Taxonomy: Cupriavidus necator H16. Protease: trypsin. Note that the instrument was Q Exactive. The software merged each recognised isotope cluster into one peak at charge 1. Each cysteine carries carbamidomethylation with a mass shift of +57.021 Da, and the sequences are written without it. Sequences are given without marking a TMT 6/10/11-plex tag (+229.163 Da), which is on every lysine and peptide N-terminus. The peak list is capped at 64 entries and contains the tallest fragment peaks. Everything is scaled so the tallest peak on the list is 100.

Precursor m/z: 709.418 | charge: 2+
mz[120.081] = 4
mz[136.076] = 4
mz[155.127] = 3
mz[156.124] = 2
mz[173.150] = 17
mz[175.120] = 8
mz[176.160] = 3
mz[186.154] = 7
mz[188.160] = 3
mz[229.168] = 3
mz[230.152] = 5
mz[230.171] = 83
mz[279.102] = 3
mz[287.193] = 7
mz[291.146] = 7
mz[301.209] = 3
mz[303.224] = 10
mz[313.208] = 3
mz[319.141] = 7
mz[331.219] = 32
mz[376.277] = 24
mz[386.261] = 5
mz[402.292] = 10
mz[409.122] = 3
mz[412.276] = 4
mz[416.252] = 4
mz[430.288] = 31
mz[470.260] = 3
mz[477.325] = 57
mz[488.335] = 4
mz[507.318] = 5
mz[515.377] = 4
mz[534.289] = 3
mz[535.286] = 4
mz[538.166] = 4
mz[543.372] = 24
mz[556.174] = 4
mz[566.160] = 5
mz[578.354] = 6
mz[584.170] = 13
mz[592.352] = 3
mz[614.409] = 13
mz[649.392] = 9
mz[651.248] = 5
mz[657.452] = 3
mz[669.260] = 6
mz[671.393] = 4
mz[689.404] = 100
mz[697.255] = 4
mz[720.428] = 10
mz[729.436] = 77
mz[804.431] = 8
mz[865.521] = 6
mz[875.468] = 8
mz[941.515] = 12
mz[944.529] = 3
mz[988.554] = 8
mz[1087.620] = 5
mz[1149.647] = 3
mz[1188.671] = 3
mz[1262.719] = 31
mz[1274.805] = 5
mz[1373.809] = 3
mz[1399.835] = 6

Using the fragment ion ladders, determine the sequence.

Given a precursor m/z of 709.418 and a charge of 2+, the neutral mass equals 1416.821 Da.

We read the y series from the C-terminus, starting from water plus a proton (19.018):
y1 376.277: +357.259 = K(+229.16)
y2 477.325: +101.048 = T
y3 592.352: +115.027 = D
y4 689.404: +97.052 = P
y5 804.431: +115.027 = D
y6 875.468: +71.037 = A
y7 988.554: +113.086 = L/I
y8 1087.620: +99.066 = V
Last y ion to whole peptide (MH+): 330.21 = T with the terminal +229.16

b ions in order from the N-terminus, measured from a proton (1.007):
b1 331.219: +330.212 = T with the terminal +229.16
b2 430.288: +99.069 = V
b3 543.372: +113.084 = L/I
b4 614.409: +71.037 = A
b5 729.436: +115.027 = D
b7 941.515: +212.079 = possibly D + P (order not shown)
From the final b ion to the whole peptide (MH+ minus water): 458.30 = possibly K(+229.16) + T (order not shown)

The match is the peptide TVLADPDTK. Its calculated mass is 1416.823 Da. The ladders do not distinguish L from I.

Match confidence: 99%
Peak labels: [(230.171, "whole tag"), (303.224, "a1"), (331.219, "b1"), (376.277, "y1"), (402.292, "a2"), (412.276, "b2-H2O"), (430.288, "b2"), (477.325, "y2"), (515.377, "a3"), (543.372, "b3"), (592.352, "y3"), (614.409, "b4"), (671.393, "y4-H2O"), (689.404, "y4"), (729.436, "b5"), (804.431, "y5"), (875.468, "y6"), (941.515, "b7"), (988.554, "y7"), (1087.620, "y8")]